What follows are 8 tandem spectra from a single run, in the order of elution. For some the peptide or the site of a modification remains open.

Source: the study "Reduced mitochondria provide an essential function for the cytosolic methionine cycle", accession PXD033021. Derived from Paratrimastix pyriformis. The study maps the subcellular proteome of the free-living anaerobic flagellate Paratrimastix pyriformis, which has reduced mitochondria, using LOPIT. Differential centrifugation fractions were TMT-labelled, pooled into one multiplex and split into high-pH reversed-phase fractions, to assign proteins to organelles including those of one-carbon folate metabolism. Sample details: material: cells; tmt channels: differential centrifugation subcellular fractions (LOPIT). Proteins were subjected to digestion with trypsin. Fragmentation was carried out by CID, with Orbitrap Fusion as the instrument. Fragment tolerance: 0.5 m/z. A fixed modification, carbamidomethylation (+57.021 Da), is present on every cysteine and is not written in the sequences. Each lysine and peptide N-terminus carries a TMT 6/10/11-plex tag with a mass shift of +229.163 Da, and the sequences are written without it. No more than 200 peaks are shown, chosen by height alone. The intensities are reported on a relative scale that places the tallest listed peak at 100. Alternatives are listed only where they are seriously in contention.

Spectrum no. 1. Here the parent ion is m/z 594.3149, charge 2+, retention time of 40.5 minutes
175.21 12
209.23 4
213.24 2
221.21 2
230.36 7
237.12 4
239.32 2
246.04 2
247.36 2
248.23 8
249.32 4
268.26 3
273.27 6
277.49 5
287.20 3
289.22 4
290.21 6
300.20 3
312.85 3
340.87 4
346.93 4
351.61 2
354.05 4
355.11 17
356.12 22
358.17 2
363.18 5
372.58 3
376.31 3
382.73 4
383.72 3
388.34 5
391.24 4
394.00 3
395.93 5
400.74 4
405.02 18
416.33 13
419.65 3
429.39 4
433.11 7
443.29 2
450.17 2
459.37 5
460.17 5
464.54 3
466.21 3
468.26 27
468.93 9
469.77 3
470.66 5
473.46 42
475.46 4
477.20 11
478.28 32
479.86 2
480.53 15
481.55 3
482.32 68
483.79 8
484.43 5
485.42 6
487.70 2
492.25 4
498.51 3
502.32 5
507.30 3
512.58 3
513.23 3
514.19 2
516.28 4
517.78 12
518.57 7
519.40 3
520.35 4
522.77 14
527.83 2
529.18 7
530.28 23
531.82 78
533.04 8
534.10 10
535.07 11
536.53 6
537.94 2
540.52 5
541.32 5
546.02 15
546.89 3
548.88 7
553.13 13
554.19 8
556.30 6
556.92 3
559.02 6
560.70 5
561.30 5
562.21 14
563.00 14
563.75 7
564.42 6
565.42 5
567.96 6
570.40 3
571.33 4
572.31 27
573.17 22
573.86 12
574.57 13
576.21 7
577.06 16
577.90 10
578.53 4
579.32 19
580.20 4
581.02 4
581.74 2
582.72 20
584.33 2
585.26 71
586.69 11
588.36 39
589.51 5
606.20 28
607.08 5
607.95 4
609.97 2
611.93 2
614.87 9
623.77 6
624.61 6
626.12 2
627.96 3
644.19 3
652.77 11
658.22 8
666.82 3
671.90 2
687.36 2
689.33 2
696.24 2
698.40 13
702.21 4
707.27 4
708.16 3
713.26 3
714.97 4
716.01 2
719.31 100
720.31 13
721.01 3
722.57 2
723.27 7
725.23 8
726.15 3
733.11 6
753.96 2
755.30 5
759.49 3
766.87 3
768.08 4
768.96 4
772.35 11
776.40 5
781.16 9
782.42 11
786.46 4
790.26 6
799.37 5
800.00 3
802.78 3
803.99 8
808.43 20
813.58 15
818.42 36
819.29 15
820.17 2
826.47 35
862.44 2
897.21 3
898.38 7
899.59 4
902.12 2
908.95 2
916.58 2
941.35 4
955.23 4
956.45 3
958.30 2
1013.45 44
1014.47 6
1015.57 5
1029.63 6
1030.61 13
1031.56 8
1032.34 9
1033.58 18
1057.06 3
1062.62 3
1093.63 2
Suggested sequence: GENPATVDR - 85%
Precursor mass error: +0.6 ppm | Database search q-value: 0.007 | Protein match: Tubby protein (PAPYR_6549, A0ABQ8UF63) | Position in protein: 238-246 | Order not fixed by the main ion series: none
Ion assignments: precursor-H2O²⁺ (585.26); b_8 (1013.45); b_3 (530.28); b_2 (416.33); b_5 (698.40); y_1 (175.21); y_7 (772.35); b_6-NH3 (782.42); b_8+i (1014.47); y_2 (290.21); a_3 (502.32); b_6 (799.37); y_5 (561.30); b_3-NH3 (513.23); b_1 (287.20)

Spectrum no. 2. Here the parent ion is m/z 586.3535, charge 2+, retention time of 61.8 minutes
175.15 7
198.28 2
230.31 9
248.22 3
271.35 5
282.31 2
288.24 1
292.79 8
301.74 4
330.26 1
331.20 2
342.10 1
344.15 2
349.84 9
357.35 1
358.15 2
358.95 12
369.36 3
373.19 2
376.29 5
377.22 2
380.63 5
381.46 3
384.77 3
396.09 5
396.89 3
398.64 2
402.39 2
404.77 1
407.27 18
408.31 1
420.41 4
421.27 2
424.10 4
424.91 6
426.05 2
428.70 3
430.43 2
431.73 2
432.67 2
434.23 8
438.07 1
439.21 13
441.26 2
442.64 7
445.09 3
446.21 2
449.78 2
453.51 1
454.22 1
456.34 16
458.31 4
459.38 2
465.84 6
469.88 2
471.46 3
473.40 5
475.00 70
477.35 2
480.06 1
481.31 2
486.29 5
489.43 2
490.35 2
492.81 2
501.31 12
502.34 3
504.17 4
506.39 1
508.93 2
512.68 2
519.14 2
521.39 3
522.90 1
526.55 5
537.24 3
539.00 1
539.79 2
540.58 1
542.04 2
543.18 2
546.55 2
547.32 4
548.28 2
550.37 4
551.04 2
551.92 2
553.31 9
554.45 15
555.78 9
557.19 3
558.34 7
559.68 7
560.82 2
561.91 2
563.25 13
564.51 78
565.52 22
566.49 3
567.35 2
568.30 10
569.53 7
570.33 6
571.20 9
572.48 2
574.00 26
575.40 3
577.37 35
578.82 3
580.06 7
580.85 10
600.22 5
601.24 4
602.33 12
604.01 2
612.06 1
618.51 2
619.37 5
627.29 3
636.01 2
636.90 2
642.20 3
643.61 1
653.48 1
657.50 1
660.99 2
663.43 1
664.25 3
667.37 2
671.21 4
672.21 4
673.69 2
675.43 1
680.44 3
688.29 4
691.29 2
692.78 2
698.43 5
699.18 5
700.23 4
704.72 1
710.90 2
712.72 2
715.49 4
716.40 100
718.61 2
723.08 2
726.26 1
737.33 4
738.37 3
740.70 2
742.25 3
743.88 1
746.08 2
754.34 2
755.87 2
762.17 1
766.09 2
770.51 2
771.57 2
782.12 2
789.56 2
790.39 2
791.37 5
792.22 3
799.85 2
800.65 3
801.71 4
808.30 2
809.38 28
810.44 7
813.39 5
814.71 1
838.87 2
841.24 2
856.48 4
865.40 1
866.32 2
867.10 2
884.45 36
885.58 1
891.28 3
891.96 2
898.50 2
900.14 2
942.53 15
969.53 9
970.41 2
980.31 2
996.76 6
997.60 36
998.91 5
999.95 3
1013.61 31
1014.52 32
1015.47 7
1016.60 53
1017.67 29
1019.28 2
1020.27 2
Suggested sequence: unknown

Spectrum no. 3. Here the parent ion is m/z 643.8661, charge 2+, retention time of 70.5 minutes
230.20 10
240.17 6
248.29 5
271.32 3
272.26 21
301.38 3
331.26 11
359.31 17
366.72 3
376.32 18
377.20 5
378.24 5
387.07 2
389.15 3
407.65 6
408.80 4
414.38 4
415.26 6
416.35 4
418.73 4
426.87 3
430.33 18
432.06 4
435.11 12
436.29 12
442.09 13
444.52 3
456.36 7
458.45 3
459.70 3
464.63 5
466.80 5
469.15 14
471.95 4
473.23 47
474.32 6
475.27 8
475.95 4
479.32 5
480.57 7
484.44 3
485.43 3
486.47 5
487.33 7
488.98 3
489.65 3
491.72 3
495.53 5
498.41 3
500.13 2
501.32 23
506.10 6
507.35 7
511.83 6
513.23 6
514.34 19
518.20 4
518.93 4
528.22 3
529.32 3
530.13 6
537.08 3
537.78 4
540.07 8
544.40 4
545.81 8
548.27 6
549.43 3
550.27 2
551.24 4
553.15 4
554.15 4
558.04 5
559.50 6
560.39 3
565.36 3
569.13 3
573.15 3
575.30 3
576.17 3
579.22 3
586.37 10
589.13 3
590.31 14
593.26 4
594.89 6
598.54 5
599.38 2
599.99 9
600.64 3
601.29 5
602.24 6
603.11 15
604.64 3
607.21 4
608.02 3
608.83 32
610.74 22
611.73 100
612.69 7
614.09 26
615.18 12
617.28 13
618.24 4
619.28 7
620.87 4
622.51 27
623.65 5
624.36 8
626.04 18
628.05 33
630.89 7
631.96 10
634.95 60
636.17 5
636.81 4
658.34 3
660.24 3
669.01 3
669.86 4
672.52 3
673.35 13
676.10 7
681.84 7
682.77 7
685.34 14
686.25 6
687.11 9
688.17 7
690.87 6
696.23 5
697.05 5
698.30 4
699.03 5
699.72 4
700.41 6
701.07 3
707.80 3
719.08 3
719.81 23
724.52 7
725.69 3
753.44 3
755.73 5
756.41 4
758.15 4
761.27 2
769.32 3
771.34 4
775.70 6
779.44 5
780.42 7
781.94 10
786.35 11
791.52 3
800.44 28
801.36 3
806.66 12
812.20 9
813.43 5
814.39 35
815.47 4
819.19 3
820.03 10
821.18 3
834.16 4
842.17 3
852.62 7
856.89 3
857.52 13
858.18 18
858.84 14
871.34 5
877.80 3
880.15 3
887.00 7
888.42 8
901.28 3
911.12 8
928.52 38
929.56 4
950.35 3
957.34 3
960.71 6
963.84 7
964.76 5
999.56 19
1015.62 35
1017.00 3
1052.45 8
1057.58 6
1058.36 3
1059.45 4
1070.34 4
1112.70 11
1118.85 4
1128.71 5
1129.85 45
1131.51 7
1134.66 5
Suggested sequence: EAALAEGGALR - 98%
Precursor mass error: -1.3 ppm | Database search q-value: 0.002 | Protein match: Uncharacterized protein (PAPYR_341, A0ABQ8UZ97) | Position in protein: 1205-1215 | Order not fixed by the main ion series: G7-A9
Ion assignments: precursor-H2O²⁺ (634.95); y_5 (473.23); y_10 (928.52); b_6 (814.39); b_3 (501.32); b_9 (999.56); b_2 (430.33); y_3 or b_1 (359.31); b_5 (685.34); y_9 (857.52); y_7 (673.35); y_8 (786.35); a_1 (331.26); b_10 (1112.70); a_4 (586.37); b_5+i (686.25); y_5+i (474.32); y_10+i (929.56); b_6+i (815.47)

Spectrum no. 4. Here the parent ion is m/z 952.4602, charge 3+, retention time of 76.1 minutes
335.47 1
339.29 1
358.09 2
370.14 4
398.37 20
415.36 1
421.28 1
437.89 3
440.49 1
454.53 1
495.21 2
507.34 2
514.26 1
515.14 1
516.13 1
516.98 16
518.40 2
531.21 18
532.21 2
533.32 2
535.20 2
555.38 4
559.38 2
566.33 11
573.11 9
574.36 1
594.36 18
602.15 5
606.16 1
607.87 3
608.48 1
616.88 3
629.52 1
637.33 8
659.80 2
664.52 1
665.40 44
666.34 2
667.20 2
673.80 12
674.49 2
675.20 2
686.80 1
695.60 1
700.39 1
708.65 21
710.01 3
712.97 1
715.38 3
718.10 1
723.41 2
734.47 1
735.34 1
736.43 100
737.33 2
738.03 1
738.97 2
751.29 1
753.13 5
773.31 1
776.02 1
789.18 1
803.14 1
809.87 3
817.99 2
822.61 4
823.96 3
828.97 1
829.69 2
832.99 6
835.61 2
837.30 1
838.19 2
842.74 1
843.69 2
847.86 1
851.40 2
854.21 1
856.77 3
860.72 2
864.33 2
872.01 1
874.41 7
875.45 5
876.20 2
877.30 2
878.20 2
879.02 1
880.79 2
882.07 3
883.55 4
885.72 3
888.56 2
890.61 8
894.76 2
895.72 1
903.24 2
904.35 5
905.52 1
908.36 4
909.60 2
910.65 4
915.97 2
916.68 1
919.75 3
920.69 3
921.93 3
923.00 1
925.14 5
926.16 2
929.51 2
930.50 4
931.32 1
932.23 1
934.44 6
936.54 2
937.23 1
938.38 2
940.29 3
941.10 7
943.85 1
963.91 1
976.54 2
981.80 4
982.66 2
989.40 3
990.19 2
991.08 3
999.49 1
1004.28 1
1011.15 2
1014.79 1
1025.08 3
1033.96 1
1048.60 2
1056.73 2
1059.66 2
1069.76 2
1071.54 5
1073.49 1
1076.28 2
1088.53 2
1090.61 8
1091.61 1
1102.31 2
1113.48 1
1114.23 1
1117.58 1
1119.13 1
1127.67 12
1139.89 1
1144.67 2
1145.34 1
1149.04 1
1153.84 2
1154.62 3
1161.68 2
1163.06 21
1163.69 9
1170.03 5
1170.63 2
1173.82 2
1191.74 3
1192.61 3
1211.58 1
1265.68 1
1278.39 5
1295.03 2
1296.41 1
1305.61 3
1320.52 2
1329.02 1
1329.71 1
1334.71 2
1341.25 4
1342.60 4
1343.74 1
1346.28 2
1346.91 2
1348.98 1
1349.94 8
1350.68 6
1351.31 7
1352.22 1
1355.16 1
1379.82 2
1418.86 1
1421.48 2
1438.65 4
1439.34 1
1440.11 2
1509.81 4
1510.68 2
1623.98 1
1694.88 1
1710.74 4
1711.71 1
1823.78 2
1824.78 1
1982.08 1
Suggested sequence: none found

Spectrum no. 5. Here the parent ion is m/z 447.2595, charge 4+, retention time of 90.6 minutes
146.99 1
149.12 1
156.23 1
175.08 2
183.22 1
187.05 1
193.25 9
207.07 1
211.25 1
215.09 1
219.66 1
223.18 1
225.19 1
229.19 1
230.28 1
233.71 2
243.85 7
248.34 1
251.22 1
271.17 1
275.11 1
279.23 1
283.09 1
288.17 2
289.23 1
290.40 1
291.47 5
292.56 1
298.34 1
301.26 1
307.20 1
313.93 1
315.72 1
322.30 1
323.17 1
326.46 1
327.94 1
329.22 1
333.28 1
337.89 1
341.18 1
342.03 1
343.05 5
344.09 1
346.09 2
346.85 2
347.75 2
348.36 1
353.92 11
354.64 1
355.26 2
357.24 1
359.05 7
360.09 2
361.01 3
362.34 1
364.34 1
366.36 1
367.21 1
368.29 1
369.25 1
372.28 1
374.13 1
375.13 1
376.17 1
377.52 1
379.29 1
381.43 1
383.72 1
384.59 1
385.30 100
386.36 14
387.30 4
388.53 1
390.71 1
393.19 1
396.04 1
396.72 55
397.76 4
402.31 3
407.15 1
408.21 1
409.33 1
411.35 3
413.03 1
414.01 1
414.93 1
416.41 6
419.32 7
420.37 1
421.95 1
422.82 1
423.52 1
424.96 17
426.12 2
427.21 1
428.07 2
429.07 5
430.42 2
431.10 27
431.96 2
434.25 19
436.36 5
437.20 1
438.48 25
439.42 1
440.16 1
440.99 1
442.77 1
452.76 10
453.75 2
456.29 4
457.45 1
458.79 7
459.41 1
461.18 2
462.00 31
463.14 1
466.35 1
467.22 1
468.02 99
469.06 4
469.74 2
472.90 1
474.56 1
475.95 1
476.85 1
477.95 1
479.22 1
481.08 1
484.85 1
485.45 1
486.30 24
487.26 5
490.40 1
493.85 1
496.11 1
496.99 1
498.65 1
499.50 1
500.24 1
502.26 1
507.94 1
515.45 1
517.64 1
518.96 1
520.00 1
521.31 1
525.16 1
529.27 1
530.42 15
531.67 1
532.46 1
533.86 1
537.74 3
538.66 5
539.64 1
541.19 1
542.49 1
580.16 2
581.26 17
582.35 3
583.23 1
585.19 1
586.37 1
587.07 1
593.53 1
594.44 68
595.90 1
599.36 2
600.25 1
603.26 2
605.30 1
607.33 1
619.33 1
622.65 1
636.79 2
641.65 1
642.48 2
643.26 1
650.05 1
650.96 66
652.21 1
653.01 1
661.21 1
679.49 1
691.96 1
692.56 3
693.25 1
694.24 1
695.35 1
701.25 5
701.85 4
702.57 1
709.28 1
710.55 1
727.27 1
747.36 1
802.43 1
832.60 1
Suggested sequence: VHDLHLDQLTPIR - 98%
Precursor mass error: -0.6 ppm | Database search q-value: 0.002 | Protein match: tRNA pseudouridine(55) synthase (PAPYR_1511, A0ABQ8UVR5) | Position in protein: 681-693 | Order not fixed by the main ion series: V1-D3, L4-H5, L6-D7
Ion assignments: y_3 (385.30); b_10³⁺ (468.02); b_8²⁺ (594.44); b_9²⁺ (650.96); b_8³⁺ (396.72); a_2 (438.48); y_4 (486.30); b_9³⁺ (434.25); b_3 (581.26); b_7²⁺ (530.42); y_3+i (386.36); b_7³⁺ (353.92); y_3²⁺ (193.25); b_5²⁺ (416.41); y_4+i (487.26); y_5 (599.36); y_1 (175.08); y_2 (288.17)

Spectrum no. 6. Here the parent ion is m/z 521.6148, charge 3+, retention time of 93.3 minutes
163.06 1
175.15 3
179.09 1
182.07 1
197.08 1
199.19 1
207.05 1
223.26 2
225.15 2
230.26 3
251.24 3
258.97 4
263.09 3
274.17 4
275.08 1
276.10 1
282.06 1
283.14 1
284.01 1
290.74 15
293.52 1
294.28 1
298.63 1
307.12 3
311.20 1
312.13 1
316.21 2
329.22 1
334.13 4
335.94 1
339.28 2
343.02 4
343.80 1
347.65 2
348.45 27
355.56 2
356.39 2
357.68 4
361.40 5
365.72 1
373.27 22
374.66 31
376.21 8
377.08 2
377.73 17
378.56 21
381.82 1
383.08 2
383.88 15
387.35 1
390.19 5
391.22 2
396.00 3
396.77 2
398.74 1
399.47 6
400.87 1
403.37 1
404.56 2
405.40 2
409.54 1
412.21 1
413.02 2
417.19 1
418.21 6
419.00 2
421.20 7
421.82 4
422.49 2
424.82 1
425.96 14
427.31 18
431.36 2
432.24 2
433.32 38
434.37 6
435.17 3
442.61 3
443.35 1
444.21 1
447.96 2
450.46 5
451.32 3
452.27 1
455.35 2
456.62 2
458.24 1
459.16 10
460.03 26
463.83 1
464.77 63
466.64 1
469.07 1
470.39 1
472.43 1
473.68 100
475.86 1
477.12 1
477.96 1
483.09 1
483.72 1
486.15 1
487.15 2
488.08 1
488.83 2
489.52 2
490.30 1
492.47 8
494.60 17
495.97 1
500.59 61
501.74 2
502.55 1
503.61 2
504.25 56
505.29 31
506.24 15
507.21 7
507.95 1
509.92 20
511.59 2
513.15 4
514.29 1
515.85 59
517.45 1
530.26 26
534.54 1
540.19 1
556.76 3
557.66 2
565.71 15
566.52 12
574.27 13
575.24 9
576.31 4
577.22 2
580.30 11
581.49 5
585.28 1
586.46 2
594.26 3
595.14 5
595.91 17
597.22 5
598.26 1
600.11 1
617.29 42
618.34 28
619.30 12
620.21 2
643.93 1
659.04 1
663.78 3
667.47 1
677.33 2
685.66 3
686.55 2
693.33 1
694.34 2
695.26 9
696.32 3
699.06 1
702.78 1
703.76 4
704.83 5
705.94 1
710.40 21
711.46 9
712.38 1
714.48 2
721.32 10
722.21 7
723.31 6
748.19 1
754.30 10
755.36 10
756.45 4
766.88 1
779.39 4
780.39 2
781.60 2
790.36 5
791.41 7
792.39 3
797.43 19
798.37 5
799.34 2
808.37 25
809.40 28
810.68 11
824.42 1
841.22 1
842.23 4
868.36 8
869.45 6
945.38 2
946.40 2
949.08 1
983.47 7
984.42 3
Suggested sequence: FYGISADM(+15.99)GK - 99%
Precursor mass error: +0.6 ppm | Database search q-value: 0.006 | Protein match: Calnexin 1 (PAPYR_8154, A0ABQ8UFE8) | Position in protein: 112-121 | Order not fixed by the main ion series: F1-G3
Ion assignments: precursor-H2O³⁺ (515.85); y_2 (433.32); y_4²⁺ (348.45); b_4 (710.40); b_5 (797.43); y_6²⁺ (427.31); b_8²⁺ (565.71); y_5²⁺ (383.88); y_3²⁺ (290.74); b_6-H2O²⁺ (425.96); y_3 (580.30); b_4+i (711.46); y_4 (695.26); y_1 (376.21); b_7²⁺ (492.47); b_6 (868.36); b_7 (983.47); y_2+i (434.37); b_5+i (798.37); b_3 (597.22); y_3+i (581.49); y_4+i (696.32); b_7+i (984.42); y_1+i (377.08); b_3+i (598.26)

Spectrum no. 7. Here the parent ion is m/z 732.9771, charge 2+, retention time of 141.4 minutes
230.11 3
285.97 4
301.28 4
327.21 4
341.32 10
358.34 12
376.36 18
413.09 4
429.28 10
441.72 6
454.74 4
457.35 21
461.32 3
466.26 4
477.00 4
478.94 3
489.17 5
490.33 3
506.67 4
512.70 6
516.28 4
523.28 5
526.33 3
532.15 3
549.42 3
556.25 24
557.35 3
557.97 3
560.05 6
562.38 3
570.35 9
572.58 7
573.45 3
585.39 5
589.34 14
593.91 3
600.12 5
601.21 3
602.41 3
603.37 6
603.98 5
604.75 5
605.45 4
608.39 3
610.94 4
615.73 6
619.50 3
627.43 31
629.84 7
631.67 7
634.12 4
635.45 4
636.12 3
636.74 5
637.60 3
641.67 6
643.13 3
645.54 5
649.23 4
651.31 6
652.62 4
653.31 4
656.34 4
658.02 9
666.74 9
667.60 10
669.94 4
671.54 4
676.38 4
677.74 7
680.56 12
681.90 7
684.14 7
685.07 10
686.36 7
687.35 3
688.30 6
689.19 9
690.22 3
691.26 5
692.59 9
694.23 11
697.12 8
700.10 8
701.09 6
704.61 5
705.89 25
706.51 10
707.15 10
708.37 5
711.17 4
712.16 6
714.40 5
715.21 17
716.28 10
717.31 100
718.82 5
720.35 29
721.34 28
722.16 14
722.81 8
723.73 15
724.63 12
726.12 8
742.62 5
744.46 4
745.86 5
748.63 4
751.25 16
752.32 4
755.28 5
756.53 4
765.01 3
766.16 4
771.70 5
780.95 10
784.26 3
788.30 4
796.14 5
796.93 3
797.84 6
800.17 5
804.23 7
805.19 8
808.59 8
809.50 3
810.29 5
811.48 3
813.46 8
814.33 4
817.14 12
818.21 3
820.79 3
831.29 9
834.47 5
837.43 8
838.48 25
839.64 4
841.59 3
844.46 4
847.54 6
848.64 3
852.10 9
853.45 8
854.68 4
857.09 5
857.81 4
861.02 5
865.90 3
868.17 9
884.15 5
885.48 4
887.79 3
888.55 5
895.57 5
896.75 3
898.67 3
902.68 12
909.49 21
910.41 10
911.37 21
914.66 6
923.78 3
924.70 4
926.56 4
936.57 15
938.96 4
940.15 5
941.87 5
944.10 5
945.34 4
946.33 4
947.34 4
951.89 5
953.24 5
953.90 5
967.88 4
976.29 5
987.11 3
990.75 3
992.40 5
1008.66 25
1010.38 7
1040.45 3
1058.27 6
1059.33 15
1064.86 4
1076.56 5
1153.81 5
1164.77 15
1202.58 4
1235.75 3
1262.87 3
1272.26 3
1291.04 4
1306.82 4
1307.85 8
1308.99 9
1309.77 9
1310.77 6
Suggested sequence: AGVVAPLVQLLR - 95%
Precursor mass error: +0.4 ppm | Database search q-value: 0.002 | Order not fixed by the main ion series: P6-V8, Q9-R12
Ion assignments: b_5 (627.43); y_7 (838.48); y_9 (1008.66); b_4 (556.25); b_3 (457.35); y_8 (909.49); b_8 (936.57); y_11 (1164.77); b_2 (358.34); y_8+i (910.41); b_6-H2O (706.51); a_3 (429.28); b_1 (301.28); y_7+i (839.64); b_4+i (557.35)

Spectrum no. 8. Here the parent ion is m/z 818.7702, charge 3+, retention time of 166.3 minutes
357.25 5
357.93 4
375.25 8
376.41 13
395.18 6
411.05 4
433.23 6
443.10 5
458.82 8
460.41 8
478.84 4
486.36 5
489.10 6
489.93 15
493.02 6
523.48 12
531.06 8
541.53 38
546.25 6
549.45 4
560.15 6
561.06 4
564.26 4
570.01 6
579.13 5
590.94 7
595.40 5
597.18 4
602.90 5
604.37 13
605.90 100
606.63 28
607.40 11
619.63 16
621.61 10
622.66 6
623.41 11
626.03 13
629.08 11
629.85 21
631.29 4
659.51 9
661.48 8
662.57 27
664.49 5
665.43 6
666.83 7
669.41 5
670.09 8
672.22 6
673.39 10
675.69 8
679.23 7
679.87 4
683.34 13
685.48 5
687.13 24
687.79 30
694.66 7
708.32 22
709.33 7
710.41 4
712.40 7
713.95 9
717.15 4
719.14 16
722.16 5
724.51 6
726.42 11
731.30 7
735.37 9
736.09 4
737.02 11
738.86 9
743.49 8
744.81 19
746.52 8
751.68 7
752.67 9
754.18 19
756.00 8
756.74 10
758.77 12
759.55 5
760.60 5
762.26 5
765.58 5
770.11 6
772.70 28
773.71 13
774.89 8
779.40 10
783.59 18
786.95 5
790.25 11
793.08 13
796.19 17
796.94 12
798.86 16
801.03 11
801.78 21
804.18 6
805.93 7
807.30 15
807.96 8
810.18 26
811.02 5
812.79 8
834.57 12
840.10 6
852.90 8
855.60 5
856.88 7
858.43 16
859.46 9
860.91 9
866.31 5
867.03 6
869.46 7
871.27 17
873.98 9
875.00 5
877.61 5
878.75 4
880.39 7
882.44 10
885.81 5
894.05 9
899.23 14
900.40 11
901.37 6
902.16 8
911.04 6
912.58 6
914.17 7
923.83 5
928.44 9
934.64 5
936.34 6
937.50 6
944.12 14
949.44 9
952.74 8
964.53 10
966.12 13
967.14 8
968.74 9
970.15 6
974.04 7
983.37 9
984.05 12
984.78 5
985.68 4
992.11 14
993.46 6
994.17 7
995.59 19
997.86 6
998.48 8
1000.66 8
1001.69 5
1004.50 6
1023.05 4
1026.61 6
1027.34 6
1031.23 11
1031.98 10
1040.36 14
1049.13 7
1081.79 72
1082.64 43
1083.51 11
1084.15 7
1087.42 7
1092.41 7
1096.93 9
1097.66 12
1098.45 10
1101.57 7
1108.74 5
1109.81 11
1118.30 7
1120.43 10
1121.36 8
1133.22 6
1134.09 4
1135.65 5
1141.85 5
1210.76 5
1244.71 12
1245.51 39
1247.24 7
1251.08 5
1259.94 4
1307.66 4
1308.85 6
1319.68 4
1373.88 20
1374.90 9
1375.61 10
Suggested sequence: FQVYDTNLYPLYGYLLSR - 90%
Precursor mass error: +2.2 ppm | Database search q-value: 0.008 | Protein match: Uncharacterized protein (PAPYR_1337, A0ABQ8UUP0) | Position in protein: 49-66 | Order not fixed by the main ion series: F1-V3, Y4-D5, T6-N7, P10-Y12, G13-Y14, L16-R18
Ion assignments: b_8²⁺ (605.90); y_9 (1081.79); y_9+i (1082.64); y_9²⁺ (541.53); b_9²⁺ (687.79); y_6 (708.32); b_9 (1373.88); b_3 (604.37); b_14²⁺ (984.05); b_7 (1097.66); y_10 (1244.71); b_5 (882.44); b_12²⁺ (873.98); b_9+i (1374.90); y_3 (375.25); y_6+i (709.33); b_8 (1210.76)